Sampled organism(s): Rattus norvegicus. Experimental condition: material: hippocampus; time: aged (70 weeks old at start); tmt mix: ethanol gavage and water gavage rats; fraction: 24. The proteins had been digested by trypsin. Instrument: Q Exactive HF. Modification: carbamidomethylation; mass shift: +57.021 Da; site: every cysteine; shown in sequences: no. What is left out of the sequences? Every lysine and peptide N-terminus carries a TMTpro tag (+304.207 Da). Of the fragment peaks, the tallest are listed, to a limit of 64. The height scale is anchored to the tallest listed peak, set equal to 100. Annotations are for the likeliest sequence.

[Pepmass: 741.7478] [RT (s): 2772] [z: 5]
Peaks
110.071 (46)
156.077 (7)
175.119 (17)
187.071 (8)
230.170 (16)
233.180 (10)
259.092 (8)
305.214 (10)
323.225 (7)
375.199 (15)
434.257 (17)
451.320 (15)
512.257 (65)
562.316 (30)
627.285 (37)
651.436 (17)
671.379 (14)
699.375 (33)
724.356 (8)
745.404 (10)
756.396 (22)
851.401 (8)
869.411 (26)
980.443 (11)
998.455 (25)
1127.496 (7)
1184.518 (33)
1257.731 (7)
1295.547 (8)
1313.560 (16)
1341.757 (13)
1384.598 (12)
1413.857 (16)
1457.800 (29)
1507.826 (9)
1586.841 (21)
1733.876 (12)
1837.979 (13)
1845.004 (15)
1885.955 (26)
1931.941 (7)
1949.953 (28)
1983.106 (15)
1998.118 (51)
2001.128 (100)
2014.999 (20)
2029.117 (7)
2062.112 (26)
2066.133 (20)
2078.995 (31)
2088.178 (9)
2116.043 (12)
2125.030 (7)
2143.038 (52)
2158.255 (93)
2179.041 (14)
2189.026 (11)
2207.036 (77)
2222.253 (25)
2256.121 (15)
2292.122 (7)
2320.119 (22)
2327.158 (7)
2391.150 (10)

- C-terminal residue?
  R (arginine).

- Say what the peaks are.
  m/z 175.119: y1+
m/z 375.199: y3+
m/z 512.257: y4+
m/z 627.285: y5+
m/z 869.411: y7+
m/z 998.455: y8+
m/z 1127.496: y9+
m/z 1184.518: y10+
m/z 1313.560: y11+
m/z 1384.598: y12+
m/z 434.257: b1+
m/z 562.316: b3+
m/z 699.375: b4+
m/z 756.396: b5+
m/z 1457.800: b9+
m/z 1586.841: b10+
m/z 1733.876: b11+
m/z 1949.953: b13+
m/z 2078.995: b14+
m/z 851.401: y7-H2O+
m/z 980.443: y8-H2O+
m/z 1295.547: y11-H2O+
m/z 1885.955: b13-CH4SO+
m/z 1931.941: b13-H2O+
m/z 2014.999: b14-CH4SO+
m/z 671.379: a4+
m/z 187.071: int EG
m/z 259.092: int EE
m/z 110.071: immonium H
m/z 305.214: intact tag

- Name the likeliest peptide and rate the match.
  EAGHGPGKDEM[Oxidation]TDEELAEGEEEIDHAER (secure, 99%)

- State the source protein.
  Plasma membrane calcium-transporting ATPase 3 (Atp2b3, Q64568), residues 1068 to 1095.

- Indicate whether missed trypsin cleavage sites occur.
  Missed cleavage count: 1; located after K8.

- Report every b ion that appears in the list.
  b1, b3, b4, b5, b9, b10, b11, b13 and b14.